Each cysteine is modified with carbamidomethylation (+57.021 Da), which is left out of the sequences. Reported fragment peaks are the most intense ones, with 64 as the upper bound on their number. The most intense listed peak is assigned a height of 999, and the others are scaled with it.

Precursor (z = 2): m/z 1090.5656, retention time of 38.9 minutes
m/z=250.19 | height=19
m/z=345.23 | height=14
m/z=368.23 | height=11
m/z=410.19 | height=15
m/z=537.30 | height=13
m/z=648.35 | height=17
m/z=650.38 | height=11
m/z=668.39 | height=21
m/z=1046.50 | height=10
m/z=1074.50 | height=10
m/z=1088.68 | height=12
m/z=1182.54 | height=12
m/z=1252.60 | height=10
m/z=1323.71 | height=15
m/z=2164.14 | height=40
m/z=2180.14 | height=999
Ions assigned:
1252.60 → y12
668.39 → b7
650.38 → b7-H2O
2180.14 → parent
Match: LPITGSVFLAHGEPDATEGLR 60%
Precursor neutral mass: 2179.117 Da

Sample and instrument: Taxonomy: Caulobacter vibrioides NA1000. Conditions of this sample: strain: NA1000; material: whole cells. The proteins had been digested by trypsin. Data were collected on timsTOF Pro.